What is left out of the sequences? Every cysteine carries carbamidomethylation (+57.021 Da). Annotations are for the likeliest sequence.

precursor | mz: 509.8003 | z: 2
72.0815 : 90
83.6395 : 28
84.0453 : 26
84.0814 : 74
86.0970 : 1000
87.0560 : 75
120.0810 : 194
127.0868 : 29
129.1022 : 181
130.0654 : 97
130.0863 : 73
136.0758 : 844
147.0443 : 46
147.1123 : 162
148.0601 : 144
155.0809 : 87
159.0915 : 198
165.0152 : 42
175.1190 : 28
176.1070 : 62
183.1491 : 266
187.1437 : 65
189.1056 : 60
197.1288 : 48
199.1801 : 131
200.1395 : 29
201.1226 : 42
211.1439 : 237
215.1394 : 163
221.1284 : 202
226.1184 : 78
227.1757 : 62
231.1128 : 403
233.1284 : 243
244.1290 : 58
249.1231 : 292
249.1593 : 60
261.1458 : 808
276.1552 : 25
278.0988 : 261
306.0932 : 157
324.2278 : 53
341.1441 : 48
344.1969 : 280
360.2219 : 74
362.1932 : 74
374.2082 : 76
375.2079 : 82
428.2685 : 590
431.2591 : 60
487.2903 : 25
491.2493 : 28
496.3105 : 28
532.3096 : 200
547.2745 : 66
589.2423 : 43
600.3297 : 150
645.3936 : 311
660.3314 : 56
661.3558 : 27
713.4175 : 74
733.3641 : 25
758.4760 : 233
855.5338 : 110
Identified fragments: y1+ = 147.1123; y3+ = 360.2219; y4+ = 431.2591; y5+ = 532.3096; y6+ = 645.3936; y7+ = 758.4760; y8+ = 855.5338; y8++ = 428.2685; b3+ = 374.2082; b4+ = 487.2903; y1-H2O+ = 129.1022; y1-NH3+ = 130.0863; y2-NH3+ = 244.1290; a2+ = 233.1284; PL-CO internal = 183.1491; LT-CO internal = 187.1437; LT-H2O internal = 197.1288; LL-CO internal = 199.1801; PL internal = 211.1439; LT internal = 215.1394; LL internal = 227.1757; PLL internal = 324.2278; PLLTA internal = 496.3105; immonium V = 72.0815; immonium K-NH3 = 84.0814; immonium L/I = 86.0970; immonium N = 87.0560; immonium Y = 136.0758
ID: YPLLTAVNK [99%]
Modified residues: none; Molecular formula: C48H79N11O13; Calculated mass: 1017.5859 Da; Mass error: +0.2 ppm; Explained intensity: 56%; Cleavages seen: 7 of 8; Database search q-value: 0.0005; Taxon: Psylliodes chrysocephalus; Residues whose order the peaks leave open: V7-N8

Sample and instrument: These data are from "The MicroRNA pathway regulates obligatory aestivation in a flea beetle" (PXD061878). The sample comes from Psylliodes chrysocephalus. Sample details: material: whole body, adult females (pool of 4). Peptides were generated by digestion with trypsin. Peptides were fragmented with HCD and the spectra were recorded on Q Exactive.